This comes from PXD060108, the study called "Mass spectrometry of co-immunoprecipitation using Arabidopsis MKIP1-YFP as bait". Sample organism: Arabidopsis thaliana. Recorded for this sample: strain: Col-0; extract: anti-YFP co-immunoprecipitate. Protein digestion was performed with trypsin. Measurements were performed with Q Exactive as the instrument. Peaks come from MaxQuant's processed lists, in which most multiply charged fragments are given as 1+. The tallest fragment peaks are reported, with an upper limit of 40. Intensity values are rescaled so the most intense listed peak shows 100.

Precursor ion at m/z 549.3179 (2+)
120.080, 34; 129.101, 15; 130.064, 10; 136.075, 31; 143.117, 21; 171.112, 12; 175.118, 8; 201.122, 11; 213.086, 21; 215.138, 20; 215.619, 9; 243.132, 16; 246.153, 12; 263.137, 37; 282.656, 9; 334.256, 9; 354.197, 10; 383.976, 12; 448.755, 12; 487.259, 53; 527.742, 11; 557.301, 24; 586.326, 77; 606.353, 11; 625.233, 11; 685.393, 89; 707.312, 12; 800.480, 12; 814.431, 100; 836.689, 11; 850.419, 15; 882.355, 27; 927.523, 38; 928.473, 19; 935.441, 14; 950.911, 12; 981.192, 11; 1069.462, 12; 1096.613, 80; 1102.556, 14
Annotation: 175.118 -> y1 +R; 487.259 -> y4 +PNT; 586.326 -> y5 +V; 685.393 -> y6 +V; 814.431 -> y7 +E; 927.523 -> y8 +I; 171.112 -> b2 +GI; 143.117 -> a2; 215.138 -> int(IE-CO); 243.132 -> int(IE)
Assignment: GIIEVVPNTR (secure, 99%)
Matched intensity: 45%
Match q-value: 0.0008
Observed mass: 1096.621 Da